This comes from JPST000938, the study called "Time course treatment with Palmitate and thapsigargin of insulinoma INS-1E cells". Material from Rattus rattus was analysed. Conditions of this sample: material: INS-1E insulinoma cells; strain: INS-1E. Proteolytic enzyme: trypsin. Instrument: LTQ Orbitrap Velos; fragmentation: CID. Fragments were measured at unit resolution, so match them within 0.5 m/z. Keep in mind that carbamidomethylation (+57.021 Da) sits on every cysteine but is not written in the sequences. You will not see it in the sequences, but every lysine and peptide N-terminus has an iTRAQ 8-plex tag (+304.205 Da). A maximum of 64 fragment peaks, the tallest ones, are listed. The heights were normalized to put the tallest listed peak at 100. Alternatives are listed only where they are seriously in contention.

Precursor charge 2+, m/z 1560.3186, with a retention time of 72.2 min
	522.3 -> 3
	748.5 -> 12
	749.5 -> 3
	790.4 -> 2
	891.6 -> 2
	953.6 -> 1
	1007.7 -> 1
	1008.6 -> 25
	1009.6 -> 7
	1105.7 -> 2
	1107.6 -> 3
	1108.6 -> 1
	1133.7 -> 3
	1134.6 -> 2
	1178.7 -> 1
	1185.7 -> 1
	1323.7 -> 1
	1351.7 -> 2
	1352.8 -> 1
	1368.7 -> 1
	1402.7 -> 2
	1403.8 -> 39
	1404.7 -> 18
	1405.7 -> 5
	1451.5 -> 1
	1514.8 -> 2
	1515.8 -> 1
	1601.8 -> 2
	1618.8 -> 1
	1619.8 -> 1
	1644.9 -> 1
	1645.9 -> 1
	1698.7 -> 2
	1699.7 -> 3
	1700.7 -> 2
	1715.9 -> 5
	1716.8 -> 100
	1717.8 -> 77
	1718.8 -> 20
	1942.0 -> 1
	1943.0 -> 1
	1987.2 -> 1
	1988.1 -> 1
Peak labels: 522.3 [y2], 748.5 [y4], 1008.6 [y6], 1107.6 [y7], 1178.7 [y8], 1403.8 [y10], 891.6 [b5], 1133.7 [b7], 1351.7 [b9], 1514.8 [b10], 1601.8 [b11], 1716.8 [b12], 1942.0 [b14], 1698.7 [b12-H2O], 1699.7 [b12-NH3], 749.5 [y4 M+1], 1009.6 [y6 M+1], 1108.6 [y7 M+1], 1134.6 [b7 M+1], 1352.8 [b9 M+1], 1404.7 [y10 M+1], 1515.8 [b10 M+1], 1700.7 [b12-NH3 M+1], 1717.8 [b12 M+1], 1943.0 [b14 M+1]
Top hit: RGPFELEAFYSDPQAVPYPEAK (0.99)
Modifications: only the fixed ones
Formula: C131[13C]14H215N33[15N]2O41
Precursor mass error: +0.0 ppm
Cleavages seen: 11 of 21
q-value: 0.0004
From protein: Heat shock protein 105 kDa (Hsph1, Q66HA8)
Neutral mass: 3118.623 Da